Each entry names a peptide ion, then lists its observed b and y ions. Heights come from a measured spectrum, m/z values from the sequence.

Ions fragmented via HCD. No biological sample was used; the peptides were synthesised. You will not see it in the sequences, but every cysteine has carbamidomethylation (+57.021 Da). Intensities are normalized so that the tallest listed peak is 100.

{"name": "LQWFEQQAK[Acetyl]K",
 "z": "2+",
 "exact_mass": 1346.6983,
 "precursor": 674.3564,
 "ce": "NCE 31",
 "peakList": [[147.113, 12.0, "y1"], [242.150, 100.0, "b2"], [317.218, 22.0, "y2"], [388.255, 22.0, "y3"], [428.229, 14.0, "b3"], [460.745, 2.0, "y7(2+)"], [516.314, 16.0, "y4"], [553.785, 5.0, "y8(2+)"], [575.298, 3.0, "b4"], [617.814, 1.0, "y9(2+)"], [644.373, 19.0, "y5"], [704.340, 2.0, "b5"], [773.415, 41.0, "y6"], [832.399, 1.0, "b6"], [920.484, 61.0, "y7"], [960.457, 6.0, "b7"], [1106.563, 100.0, "y8"], [1234.621, 2.0, "y9"]]}

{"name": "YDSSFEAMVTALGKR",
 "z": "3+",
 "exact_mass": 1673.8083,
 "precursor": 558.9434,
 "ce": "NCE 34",
 "peakList": [[175.119, 24.0, "y1"], [272.682, 2.0, "y5(2+)"], [279.098, 42.0, "b2"], [303.214, 2.0, "y2"], [323.206, 7.0, "y6(2+)"], [360.235, 28.0, "y3"], [366.130, 5.0, "b3"], [372.740, 4.0, "y7(2+)"], [438.260, 5.0, "y8(2+)"], [473.319, 25.0, "y4"], [473.779, 9.0, "y9(2+)"], [538.300, 11.0, "y10(2+)"], [544.357, 34.0, "y5"], [611.834, 15.0, "y11(2+)"], [645.404, 100.0, "y6"], [655.350, 7.0, "y12(2+)"], [698.866, 22.0, "y13(2+)"], [744.473, 68.0, "y7"], [756.380, 11.0, "y14(2+)"], [800.310, 2.0, "b7"], [875.513, 53.0, "y8"], [946.550, 56.0, "y9"], [1075.593, 28.0, "y10"], [1222.661, 5.0, "y11"]]}

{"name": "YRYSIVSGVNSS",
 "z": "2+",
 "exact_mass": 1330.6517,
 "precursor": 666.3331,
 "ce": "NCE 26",
 "peakList": [[106.050, 3.0, "y1"], [193.082, 39.0, "y2"], [307.125, 44.0, "y3"], [320.172, 7.0, "b2"], [406.193, 4.0, "y4"], [463.215, 6.0, "y5"], [463.740, 12.0, "b8(2+)"], [483.235, 3.0, "b3"], [513.274, 13.0, "b9(2+)"], [550.247, 23.0, "y6"], [570.296, 17.0, "b10(2+)"], [613.812, 58.0, "b11(2+)"], [649.315, 19.0, "y7"], [683.351, 34.0, "b5"], [762.399, 2.0, "y8"], [782.420, 94.0, "b6"], [869.452, 36.0, "b7"], [926.473, 53.0, "b8"], [1012.495, 2.0, "y10"], [1025.542, 100.0, "b9"], [1139.584, 37.0, "b10"], [1226.616, 1.0, "b11"]]}

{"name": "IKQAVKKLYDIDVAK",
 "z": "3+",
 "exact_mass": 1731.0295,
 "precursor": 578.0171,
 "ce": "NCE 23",
 "peakList": [[147.113, 11.0, "y1"], [218.150, 4.0, "y2"], [242.186, 21.0, "b2"], [317.218, 13.0, "y3"], [370.245, 6.0, "b3"], [398.774, 9.0, "b7(2+)"], [432.245, 2.0, "y4"], [455.316, 16.0, "b8(2+)"], [468.755, 3.0, "y8(2+)"], [532.803, 7.0, "y9(2+)"], [536.847, 10.0, "b9(2+)"], [545.329, 6.0, "y5"], [594.361, 8.0, "b10(2+)"], [596.850, 3.0, "y10(2+)"], [646.385, 4.0, "y11(2+)"], [660.356, 7.0, "y6"], [668.445, 3.0, "b6"], [681.903, 22.0, "y12(2+)"], [708.417, 20.0, "b12(2+)"], [745.932, 100.0, "y13(2+)"], [757.951, 4.0, "b13(2+)"], [793.469, 14.0, "b14(2+)"], [796.540, 1.0, "b7"], [809.980, 9.0, "y14(2+)"], [823.420, 11.0, "y7"], [936.504, 8.0, "y8"]]}

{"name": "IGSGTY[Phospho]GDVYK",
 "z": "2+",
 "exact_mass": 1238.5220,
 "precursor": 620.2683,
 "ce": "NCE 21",
 "peakList": [[147.113, 8.0, "y1"], [171.113, 16.0, "b2"], [258.145, 13.0, "b3"], [310.176, 12.0, "y2"], [315.166, 3.0, "b4"], [409.245, 8.0, "y3"], [416.214, 1.0, "b5"], [463.189, 4.0, "y7(2+)"], [491.700, 13.0, "y8(2+)"], [535.216, 100.0, "y9(2+)"], [563.726, 53.0, "y10(2+)"], [581.293, 8.0, "y5"], [659.244, 3.0, "b6"], [824.323, 16.0, "y6"], [831.292, 6.0, "b8"], [925.370, 12.0, "y7"], [930.360, 6.0, "b9"], [982.392, 29.0, "y8"], [1069.424, 20.0, "y9"], [1093.424, 5.0, "b10"], [1126.445, 47.0, "y10"]]}

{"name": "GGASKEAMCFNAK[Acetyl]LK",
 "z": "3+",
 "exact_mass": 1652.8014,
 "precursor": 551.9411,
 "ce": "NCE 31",
 "peakList": [[115.050, 8.0, "b2"], [147.113, 15.0, "y1"], [186.087, 10.0, "b3"], [260.197, 22.0, "y2"], [273.119, 4.0, "b4"], [366.671, 4.0, "b8(2+)"], [381.729, 2.0, "y6(2+)"], [401.214, 3.0, "b5"], [430.302, 27.0, "y3"], [446.686, 2.0, "b9(2+)"], [461.744, 11.0, "y7(2+)"], [501.340, 60.0, "y4"], [530.257, 12.0, "b6"], [601.294, 75.0, "b7"], [615.382, 98.0, "y5"], [691.352, 10.0, "y11(2+)"], [732.334, 74.0, "b8"], [734.868, 23.0, "y12(2+)"], [762.451, 100.0, "y6"], [770.387, 11.0, "y13(2+)"], [892.365, 36.0, "b9"], [922.482, 53.0, "y7"], [1039.434, 4.0, "b10"], [1053.522, 4.0, "y8"], [1124.559, 11.0, "y9"], [1253.602, 3.0, "y10"]]}

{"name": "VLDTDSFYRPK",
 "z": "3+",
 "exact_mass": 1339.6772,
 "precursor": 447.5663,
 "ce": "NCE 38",
 "peakList": [[147.113, 72.0, "y1"], [213.160, 20.0, "b2"], [244.166, 42.0, "y2"], [328.187, 3.0, "b3"], [355.703, 4.0, "y5(2+)"], [399.219, 11.0, "y6(2+)"], [400.267, 27.0, "y3"], [507.256, 5.0, "y8(2+)"], [563.330, 100.0, "y4"], [564.770, 5.0, "y9(2+)"], [710.398, 48.0, "y5"], [797.430, 90.0, "y6"], [912.457, 39.0, "y7"], [1013.505, 19.0, "y8"], [1128.532, 12.0, "y9"]]}

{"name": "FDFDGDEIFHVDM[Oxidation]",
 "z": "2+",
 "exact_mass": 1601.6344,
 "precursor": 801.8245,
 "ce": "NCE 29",
 "peakList": [[166.053, 14.0, "y1"], [263.103, 100.0, "b2"], [281.080, 21.0, "y2"], [517.208, 39.0, "y4"], [525.198, 8.0, "b4"], [664.276, 44.0, "y5"], [670.777, 33.0, "y11(2+)"], [777.360, 22.0, "y6"], [906.403, 17.0, "y7"], [1021.430, 13.0, "y8"], [1078.451, 29.0, "y9"], [1193.478, 63.0, "y10"], [1340.546, 15.0, "y11"], [1455.573, 10.0, "y12"]]}